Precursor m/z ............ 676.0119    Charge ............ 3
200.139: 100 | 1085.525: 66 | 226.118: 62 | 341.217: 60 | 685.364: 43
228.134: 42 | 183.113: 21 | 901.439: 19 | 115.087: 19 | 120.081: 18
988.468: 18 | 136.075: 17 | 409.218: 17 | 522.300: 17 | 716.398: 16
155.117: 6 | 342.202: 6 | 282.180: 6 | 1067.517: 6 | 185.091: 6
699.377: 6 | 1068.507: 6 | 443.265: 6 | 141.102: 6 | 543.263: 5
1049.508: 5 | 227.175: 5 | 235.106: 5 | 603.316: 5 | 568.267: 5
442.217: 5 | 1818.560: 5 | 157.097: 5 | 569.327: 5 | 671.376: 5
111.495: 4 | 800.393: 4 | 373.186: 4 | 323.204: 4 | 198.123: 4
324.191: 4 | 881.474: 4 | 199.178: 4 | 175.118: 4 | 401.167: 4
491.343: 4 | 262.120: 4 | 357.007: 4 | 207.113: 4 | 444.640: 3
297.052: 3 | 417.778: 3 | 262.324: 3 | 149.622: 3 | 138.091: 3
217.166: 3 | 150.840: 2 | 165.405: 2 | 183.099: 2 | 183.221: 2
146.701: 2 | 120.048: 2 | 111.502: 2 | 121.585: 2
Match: NLILDFPQPSTDYLSFR
Conf.: 99%
Calculated monoisotopic mass: 2025.0207 Da | Error: -3.4 ppm | Protein: Protein phosphatase 1 regulatory subunit 3C (PPP1R3C, Q9UQK1) | Neutral mass: 2025.014 Da | Order not shown by the fragments: N1-L2, L4-D5, P7-Q8, S15-F16
What each peak is: 200.14 -> a2, 1085.53 -> y9, 226.12 -> internal PQ, 341.22 -> b3, 685.36 -> y5, 228.13 -> b2, 901.44 -> y7, 120.08 -> immonium F, 988.47 -> y8, 136.08 -> immonium Y, 409.22 -> y3, 522.30 -> y4, 716.40 -> b6, 342.20 -> internal ILD, 1067.52 -> y9-18, 185.09 -> internal PS, 543.26 -> y9^2, 227.18 -> internal LI, 235.11 -> internal SF, 442.22 -> y7-18^2, 157.10 -> internal PS-28, 569.33 -> b5, 800.39 -> y6, 373.19 -> internal FPQ, 323.20 -> b3-18, 198.12 -> internal PQ-28, 324.19 -> b3-17, 199.18 -> internal LI-28, 175.12 -> y1, 401.17 -> internal PSTD, 207.11 -> internal SF-28

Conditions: Source species: Homo sapiens. The digestion used trypsin. Acquired with HCD fragmentation.